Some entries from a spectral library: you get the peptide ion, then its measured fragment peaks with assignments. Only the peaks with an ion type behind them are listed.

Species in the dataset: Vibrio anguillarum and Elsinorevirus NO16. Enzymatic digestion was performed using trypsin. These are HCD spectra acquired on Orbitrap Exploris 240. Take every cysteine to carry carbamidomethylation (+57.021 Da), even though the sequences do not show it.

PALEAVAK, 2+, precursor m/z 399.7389
129.1021 509 y1-18
130.0863 395 y1-17
141.1021 999 a2
143.1186 56 int. AV-28
147.1126 499 y1
157.1335 179 int. AL-28
169.0969 708 b2
171.1145 58 int. AV
185.1282 291 int. AL
200.1391 94 y2-18
201.0867 142 int. EA
215.1393 52 int. LE-28
218.1496 535 y2
242.1498 40 int. AVA
243.1327 226 int. LE
282.1438 48 int. EAV-18
282.1809 129 b3
300.1547 93 int. EAV
314.1706 517 int. ALE
317.2184 127 y3
371.1906 60 int. EAVA
388.2553 130 y4
411.2227 112 b4
413.2379 62 int. LEAV
454.2660 40 a5
482.2598 131 b5
517.2976 83 y5
630.3836 73 y6
701.4185 66 y7
Confidence: 99%